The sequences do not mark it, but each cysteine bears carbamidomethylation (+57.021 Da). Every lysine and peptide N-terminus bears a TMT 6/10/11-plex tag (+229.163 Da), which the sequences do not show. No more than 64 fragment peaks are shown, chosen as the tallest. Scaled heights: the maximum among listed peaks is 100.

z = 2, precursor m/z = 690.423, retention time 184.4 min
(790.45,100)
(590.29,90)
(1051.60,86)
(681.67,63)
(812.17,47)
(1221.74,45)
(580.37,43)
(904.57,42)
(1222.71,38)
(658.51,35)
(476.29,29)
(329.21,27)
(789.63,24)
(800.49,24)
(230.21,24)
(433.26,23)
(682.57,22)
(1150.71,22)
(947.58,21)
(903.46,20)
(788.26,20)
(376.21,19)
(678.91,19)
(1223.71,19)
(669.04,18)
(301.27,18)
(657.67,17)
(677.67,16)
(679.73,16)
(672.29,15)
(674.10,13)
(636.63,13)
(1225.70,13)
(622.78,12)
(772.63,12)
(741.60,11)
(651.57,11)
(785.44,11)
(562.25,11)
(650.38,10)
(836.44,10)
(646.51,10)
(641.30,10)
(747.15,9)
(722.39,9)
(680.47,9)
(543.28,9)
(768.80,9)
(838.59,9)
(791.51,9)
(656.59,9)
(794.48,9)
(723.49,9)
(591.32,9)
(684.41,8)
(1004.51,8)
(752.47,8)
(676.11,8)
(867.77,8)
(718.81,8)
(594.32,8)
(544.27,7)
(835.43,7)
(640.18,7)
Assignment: VFNPIFGK 0.99
Formula: C62[13C]8H108N12[15N]2O14; Calculated mass: 1378.8379 Da; Matched intensity: 47%; From protein: ER membrane protein complex subunit 1 (Emc1, A0A8I5ZYA8); Residues: 606-613; Organism: Rattus norvegicus
Annotated peaks: y5 = 790.45, b3 = 590.29, y7 = 1051.60, parent-H2O++ = 681.67, y3 = 580.37, y6 = 904.57, b2 = 476.29, b1 = 329.21, b5 = 800.49, y2 = 433.26, b6 = 947.58, y1 = 376.21, a1 = 301.27, a3 or y3-H2O = 562.25, y5 iso1 = 791.51, b3 iso1 = 591.32, b7 = 1004.51

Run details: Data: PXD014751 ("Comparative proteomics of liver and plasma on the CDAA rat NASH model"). Sample from Rattus norvegicus. Sample details: strain: Han Wistar (RjHan:WI); time: 12 weeks on diet; diet: CDAA and CSAA animals mixed in one TMT plex. Protease used: trypsin. Instrument: Orbitrap Fusion Lumos, CID. Expect fragment mass errors of up to 0.5 m/z.